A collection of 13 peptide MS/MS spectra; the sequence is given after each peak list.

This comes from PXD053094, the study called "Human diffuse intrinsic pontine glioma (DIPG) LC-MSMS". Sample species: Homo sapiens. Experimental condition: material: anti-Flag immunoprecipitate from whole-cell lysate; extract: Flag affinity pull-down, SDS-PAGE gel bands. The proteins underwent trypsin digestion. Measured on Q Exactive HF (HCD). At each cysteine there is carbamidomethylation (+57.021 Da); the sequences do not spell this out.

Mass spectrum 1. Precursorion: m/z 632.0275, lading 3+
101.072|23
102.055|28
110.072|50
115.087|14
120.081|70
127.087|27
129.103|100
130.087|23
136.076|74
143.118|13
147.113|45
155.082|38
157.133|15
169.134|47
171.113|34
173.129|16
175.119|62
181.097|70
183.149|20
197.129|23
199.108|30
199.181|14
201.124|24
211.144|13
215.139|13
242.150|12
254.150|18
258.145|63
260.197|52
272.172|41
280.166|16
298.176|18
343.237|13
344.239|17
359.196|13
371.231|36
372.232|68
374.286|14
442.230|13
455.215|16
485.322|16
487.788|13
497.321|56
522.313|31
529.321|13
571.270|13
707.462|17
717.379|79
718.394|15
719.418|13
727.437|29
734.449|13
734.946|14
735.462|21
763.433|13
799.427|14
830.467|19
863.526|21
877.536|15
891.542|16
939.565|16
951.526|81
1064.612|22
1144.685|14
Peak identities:
101.072 imm(Q)
102.055 imm(E)
127.087 b2-NH3²⁺
129.103 y1-H2O
130.087 y1-NH3
147.113 y1
258.145 y2-H2O
280.166 int(LPS-H2O)
298.176 int(LPS)
359.196 y6²⁺
442.230 int(PSKE)
455.215 int(PIED)
497.321 b4
571.270 int(PSKEE)
707.462 b6
717.379 y6
830.467 y7
951.526 b8
1064.612 b9
Call: RIQVPIEDILPSKEEK
Estimated probability: 0.90
Order taken from the database: R1-V4, P5-I6, E7-D8, P11-E15

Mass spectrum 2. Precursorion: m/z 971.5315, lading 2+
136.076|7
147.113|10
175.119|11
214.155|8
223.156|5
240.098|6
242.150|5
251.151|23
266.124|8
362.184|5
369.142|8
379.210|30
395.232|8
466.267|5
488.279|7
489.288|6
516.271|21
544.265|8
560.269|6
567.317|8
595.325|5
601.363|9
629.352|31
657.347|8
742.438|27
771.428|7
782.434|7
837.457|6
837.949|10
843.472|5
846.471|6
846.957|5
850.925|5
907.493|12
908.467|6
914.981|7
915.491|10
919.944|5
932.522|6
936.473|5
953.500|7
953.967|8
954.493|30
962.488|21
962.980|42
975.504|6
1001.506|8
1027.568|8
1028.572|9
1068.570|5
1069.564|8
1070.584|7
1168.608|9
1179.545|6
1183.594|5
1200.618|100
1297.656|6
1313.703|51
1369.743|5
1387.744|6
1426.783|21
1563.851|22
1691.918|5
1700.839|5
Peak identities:
175.119 y1
223.156 a2
251.151 b2
266.124 int(HQ)
362.184 b3-NH3
379.210 b3
516.271 b4
601.363 a5
629.352 b5
657.347 y13²⁺
742.438 b6
782.434 y15²⁺
837.457 y16-H2O²⁺
837.949 y16-NH3²⁺
846.957 b16-H2O²⁺
914.981 y17²⁺
915.491 y17²⁺ M+1
975.504 y10
1183.594 y12-NH3
1200.618 y12
1313.703 y13
1426.783 y14
1563.851 y15
1691.918 y16
Call: IHQHILPQGQGMLSGIGR
Estimated probability: 0.90
Order taken from the database: P7-Q8, G9-G17

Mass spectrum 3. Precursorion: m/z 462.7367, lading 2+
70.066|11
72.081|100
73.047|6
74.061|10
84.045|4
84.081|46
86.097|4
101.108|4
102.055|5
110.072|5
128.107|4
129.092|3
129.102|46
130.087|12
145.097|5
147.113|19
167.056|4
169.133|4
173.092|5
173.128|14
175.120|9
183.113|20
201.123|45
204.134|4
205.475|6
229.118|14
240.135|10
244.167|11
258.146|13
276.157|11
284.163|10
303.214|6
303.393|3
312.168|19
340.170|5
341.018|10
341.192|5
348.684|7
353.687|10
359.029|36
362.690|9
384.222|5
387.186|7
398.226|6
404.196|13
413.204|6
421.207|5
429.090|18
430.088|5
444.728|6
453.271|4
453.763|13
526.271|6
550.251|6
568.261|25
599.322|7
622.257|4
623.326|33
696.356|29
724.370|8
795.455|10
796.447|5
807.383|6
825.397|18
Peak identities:
72.081 imm(V)
84.045 imm(E-H2O)
84.081 imm(K-NH3)
101.108 imm(K)
102.055 imm(E)
129.102 y1-H2O
130.087 y1-NH3
147.113 y1
201.123 a2
229.118 b2
258.146 y2-H2O
276.157 y2
340.170 y5-NH3²⁺
348.684 y5²⁺
387.186 y3-H2O
404.196 y6-H2O²⁺
413.204 y6²⁺
421.207 int(EKY)
550.251 y4-H2O
568.261 y4
696.356 y5
807.383 y6-H2O
825.397 y6
Call: VEKYEEK
Estimated probability: 0.99
Order taken from the database: Y4-E5

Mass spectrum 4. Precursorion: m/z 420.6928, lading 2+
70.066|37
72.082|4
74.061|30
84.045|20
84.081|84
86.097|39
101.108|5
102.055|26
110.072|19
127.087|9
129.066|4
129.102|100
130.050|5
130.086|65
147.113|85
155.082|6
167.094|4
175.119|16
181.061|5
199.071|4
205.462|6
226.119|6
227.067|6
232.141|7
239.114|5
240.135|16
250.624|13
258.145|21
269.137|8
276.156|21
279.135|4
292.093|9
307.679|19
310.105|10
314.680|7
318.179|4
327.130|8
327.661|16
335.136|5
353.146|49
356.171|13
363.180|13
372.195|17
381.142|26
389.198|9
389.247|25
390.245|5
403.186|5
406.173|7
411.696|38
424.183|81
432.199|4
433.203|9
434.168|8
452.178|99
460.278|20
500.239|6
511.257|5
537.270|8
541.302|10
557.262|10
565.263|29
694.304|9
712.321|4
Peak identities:
70.066 imm(P)
84.045 imm(E-H2O)
102.055 a1
110.072 imm(H)
175.119 y1
232.141 y2
250.624 y4²⁺
279.135 y5²⁺
327.661 y6²⁺
356.171 y7²⁺
363.180 y3
500.239 y4
557.262 y5
694.304 y7-NH3
Call: EGPGHMGR
Estimated probability: 0.90
Order taken from the database: none

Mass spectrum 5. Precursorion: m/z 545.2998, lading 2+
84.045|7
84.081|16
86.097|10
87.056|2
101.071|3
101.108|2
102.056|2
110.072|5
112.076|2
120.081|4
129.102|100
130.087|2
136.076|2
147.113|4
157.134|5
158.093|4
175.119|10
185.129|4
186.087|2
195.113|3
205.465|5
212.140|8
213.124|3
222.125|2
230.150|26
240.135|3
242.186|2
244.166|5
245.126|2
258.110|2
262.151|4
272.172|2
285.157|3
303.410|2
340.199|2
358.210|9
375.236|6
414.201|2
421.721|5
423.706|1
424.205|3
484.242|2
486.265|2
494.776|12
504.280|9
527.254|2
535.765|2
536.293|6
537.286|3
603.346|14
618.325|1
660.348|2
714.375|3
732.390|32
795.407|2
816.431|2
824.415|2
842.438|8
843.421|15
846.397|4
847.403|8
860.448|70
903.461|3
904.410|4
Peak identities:
84.045 imm(E-H2O)
84.081 imm(K-NH3)
86.097 imm(L/I)
101.071 imm(Q)
101.108 imm(K)
102.056 imm(E)
158.093 y1-NH3
175.119 y1
212.140 b2-H2O
213.124 b2-NH3
230.150 b2
245.126 y2-NH3
258.110 int(QE)
262.151 y2
340.199 b3-H2O
358.210 b3
375.236 y3
421.721 y7-H2O²⁺
486.265 y4-H2O
494.776 y8²⁺
504.280 y4
536.293 precursor-H2O²⁺
603.346 y5
714.375 y6-H2O
732.390 y6
842.438 y7-H2O
843.421 y7-NH3
860.448 y7
Call: TKQEVEISR
Estimated probability: 0.99
Order taken from the database: none

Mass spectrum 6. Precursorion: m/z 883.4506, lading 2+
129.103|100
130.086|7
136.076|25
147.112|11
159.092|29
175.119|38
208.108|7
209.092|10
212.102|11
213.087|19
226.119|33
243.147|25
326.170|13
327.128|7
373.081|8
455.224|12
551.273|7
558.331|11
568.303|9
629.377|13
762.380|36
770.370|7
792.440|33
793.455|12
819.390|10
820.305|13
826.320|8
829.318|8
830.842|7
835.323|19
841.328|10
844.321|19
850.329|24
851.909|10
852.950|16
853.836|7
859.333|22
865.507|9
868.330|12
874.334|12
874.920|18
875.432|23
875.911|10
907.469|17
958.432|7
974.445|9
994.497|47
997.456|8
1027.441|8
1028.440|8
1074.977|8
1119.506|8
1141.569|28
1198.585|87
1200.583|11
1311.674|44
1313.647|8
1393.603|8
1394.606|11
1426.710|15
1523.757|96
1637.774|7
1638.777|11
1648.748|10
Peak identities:
136.076 imm(Y)
175.119 y1
212.102 int(NP)
213.087 int(PD)
226.119 b2-NH3
243.147 b2
326.170 int(PDL)
455.224 b4
551.273 b5-NH3
558.331 y5
568.303 b5
629.377 y6
762.380 y14²⁺
792.440 y7
819.390 y15²⁺
874.920 precursor-NH3²⁺
907.469 y8
974.445 b9
994.497 y9
1119.506 b10-H2O
1141.569 y10
1198.585 y11
1311.674 y12
1426.710 y13
1523.757 y14
1637.774 y15
1638.777 y15 M+1
Call: KNPDLGFSDYAAAQLR
Estimated probability: 0.99
Order taken from the database: A12-L15

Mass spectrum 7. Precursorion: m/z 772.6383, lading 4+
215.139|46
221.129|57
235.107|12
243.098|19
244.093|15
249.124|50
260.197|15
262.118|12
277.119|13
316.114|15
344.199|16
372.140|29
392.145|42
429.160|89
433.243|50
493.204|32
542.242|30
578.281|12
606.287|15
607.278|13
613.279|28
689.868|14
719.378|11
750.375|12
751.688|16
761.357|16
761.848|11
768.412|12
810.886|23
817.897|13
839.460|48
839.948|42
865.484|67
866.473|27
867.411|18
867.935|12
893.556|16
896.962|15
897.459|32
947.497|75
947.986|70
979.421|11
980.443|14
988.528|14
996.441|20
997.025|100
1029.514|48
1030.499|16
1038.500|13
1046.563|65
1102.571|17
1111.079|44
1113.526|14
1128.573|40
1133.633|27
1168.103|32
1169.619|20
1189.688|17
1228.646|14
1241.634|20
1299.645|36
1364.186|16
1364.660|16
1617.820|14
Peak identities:
215.139 b2
260.197 y2
344.199 b3-H2O
392.145 int(FED)
433.243 y7²⁺
493.204 int(PHEE)
578.281 a5
606.287 b5
689.868 y11²⁺
719.378 int(PHEEIL)
768.412 y6
839.460 y13²⁺
865.484 y7
896.962 y14²⁺
897.459 y14²⁺ M+1
947.497 y15²⁺
979.421 b8-NH3
988.528 y16-NH3²⁺
996.441 b8
997.025 y16²⁺
1046.563 y17²⁺
1102.571 y18-NH3²⁺
1111.079 y18²⁺
1168.103 y19²⁺
1241.634 y20²⁺
Call: ITFEDFNEVVTDWILERDPHEEILK
Estimated probability: 0.99
Order taken from the database: I1-T2, F3-D5, W13-I14, L15-D18, H20-I23, L24-K25

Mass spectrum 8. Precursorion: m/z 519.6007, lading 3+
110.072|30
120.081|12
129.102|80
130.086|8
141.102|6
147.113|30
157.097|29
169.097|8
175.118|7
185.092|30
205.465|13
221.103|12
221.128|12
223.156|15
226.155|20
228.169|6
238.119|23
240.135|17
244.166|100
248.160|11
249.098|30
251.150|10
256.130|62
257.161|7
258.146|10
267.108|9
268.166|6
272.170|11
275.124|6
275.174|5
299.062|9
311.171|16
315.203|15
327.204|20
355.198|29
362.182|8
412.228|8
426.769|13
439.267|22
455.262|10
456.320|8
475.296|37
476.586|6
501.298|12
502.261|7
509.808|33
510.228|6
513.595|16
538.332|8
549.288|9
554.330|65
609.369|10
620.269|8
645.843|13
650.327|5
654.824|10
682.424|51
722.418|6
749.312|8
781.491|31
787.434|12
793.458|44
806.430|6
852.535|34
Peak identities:
110.072 imm(H)
129.102 y1-H2O
130.086 y1-NH3
147.113 y1
249.098 b2-H2O
257.161 y2-H2O
258.146 y2-NH3
267.108 b2
275.174 y2
362.182 b3-H2O
412.228 y3
476.586 y11³⁺
513.595 precursor-H2O³⁺
549.288 y4
620.269 b5-H2O
645.843 y10²⁺
749.312 b6-H2O
Call: EHLEEEIKHHQK
Estimated probability: 0.90
Order taken from the database: L3-K8

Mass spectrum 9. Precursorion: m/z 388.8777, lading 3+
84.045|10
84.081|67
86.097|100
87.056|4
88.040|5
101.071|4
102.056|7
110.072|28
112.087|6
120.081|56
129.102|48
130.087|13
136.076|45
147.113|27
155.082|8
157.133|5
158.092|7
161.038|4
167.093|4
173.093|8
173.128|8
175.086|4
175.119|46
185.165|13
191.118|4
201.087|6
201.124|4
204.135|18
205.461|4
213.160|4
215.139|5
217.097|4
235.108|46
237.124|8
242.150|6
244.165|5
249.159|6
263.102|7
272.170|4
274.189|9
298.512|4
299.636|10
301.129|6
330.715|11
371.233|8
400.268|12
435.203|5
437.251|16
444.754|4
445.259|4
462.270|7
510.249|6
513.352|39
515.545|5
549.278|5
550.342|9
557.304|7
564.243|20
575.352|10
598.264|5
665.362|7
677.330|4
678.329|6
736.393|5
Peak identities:
84.081 imm(K-NH3)
86.097 imm(L/I)
88.040 imm(D)
110.072 imm(H)
112.087 imm(R-NH3)
136.076 imm(Y)
158.092 y1-NH3
175.119 y1
274.189 y2
299.636 b5-NH3²⁺
437.251 y3
510.249 y8-NH3²⁺
550.342 y4
598.264 b5-NH3
665.362 y5
736.393 y6
Call: KYHADLYVR
Estimated probability: 0.99
Order taken from the database: K1-H3

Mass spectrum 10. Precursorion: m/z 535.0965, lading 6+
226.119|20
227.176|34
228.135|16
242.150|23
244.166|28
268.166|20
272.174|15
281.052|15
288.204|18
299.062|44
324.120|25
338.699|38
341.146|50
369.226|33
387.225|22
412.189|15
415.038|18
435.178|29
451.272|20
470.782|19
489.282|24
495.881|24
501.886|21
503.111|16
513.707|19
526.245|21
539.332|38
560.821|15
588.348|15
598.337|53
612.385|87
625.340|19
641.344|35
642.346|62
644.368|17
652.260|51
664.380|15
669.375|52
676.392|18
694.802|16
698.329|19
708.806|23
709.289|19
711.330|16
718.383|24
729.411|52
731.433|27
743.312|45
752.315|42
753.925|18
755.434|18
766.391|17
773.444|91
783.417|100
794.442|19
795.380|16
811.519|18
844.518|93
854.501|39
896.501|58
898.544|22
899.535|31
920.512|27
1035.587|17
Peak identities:
268.166 int(GLP)
272.174 y2
338.699 y6²⁺
341.146 int(PQD)
369.226 y3
387.225 y7²⁺
435.178 b11³⁺
501.886 b13³⁺
513.707 b9²⁺
539.332 y5
560.821 y10²⁺
625.340 y11²⁺
652.260 b11²⁺
676.392 y6
708.806 b12²⁺
743.312 b13-H2O²⁺
752.315 b13²⁺
773.444 y7
920.512 y8
Call: HGDQHEGQHYNISPQDLETVFPHGLPPR
Estimated probability: 0.90
Order taken from the database: H1-H9, Y10-N11, P14-L17, T19-V20, G24-L25, P27-R28

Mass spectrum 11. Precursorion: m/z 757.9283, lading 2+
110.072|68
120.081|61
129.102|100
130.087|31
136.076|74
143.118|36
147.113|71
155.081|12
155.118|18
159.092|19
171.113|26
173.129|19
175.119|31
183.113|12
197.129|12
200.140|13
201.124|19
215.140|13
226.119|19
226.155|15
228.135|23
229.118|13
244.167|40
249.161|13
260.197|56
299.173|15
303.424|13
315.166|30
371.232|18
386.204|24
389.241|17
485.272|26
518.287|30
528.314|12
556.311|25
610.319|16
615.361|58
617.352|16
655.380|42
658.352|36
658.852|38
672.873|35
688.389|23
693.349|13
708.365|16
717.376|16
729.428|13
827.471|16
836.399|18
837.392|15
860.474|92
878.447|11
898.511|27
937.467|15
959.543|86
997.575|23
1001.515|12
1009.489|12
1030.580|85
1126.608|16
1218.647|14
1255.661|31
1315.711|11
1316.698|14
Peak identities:
129.102 y1-H2O
130.087 y1-NH3
147.113 y1
260.197 y2
371.232 y3-H2O
389.241 y3
518.287 y4
610.319 b5-H2O
997.575 b8
1126.608 b9
1255.661 b10
Call: LQEKEKQIEELK
Estimated probability: 0.90
Order taken from the database: L1-I8

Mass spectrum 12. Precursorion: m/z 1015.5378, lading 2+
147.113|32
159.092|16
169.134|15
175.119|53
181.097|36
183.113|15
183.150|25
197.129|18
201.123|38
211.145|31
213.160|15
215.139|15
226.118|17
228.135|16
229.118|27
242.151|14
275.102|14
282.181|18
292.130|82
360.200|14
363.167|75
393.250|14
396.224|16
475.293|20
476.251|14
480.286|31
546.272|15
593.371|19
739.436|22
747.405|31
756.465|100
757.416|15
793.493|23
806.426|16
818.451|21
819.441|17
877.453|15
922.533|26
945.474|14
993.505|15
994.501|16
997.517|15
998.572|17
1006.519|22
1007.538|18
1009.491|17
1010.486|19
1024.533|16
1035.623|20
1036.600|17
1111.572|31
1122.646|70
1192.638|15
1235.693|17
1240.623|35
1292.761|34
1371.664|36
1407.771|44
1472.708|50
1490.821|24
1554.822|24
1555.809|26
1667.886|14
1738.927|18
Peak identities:
147.113 y1
275.102 b2-NH3
292.130 b2
363.167 b3
393.250 y3
476.251 b4
480.286 y4
593.371 y5
793.493 y7
922.533 y8
1006.519 precursor-H2O²⁺
1035.623 y9
1122.646 y10
1292.761 y12
1407.771 y13
1490.821 y14-CH4SO
1554.822 y14
1667.886 y15
1738.927 y16
Call: YQALM(ox)DGLSLESLLSFVK
Estimated probability: 0.99
Order taken from the database: Y1-Q2, G7-L8, S12-L13, F16-V17

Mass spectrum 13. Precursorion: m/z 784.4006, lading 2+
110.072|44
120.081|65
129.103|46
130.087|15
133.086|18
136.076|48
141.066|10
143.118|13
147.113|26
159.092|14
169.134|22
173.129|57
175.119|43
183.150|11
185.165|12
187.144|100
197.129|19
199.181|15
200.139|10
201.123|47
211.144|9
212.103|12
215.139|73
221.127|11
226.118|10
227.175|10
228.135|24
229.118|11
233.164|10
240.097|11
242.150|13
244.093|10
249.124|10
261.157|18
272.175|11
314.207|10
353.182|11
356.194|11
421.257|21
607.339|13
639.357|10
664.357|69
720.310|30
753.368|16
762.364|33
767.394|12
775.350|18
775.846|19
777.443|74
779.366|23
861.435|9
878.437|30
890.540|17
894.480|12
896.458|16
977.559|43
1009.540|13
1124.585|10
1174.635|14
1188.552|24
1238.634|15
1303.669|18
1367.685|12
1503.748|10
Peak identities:
120.081 imm(F)
159.092 imm(W)
173.129 a2
175.119 y1
201.123 b2
314.207 int(SII)
421.257 y3
607.339 y4
664.357 y5
777.443 y6
890.540 y7
977.559 y8
1124.585 y9
1174.635 y10-CH4SO
1238.634 y10
1367.685 y11
Call: TVENM(ox)SIIGWFVR
Estimated probability: 0.99
Order taken from the database: T1-V2, F11-V12